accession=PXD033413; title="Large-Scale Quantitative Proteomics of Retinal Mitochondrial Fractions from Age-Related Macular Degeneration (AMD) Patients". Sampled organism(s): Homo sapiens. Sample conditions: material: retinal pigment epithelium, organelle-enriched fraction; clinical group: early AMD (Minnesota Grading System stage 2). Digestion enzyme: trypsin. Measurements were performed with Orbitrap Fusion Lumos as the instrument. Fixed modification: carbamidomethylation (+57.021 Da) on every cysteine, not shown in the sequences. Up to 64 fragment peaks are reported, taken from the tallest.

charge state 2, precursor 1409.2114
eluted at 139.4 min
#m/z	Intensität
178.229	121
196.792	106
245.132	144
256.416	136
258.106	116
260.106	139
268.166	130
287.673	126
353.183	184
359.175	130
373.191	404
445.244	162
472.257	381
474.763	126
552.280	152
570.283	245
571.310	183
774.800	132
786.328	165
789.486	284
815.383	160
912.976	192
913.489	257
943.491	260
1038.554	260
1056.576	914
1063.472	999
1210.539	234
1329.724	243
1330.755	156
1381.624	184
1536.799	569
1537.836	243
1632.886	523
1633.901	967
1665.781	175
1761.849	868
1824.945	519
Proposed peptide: IMQVVDEKLPGLLGNFPGPFEEEMK (prob. 90%)
Chemical formula: C128H201N29O38S2
Monoisotopic mass: 2816.4129 Da
Explained intensity: 46%
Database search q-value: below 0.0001
Protein's organism: Homo sapiens
Neutral mass: 2816.408 Da
Order not fixed by the main ion series: I1-M2, V5-E7, P10-L13, G14-N15, P17-K25
Fragment annotation:
ion	m/z
b2	245.132
int(MQ)	260.106
int(LPG)	268.166
int(MQV)	359.175
b3	373.191
b4	472.257
b7	815.383
b8	943.491
b9-H2O	1038.554
b9	1056.576
y9	1063.472
y10	1210.539
y12	1381.624
y16	1761.849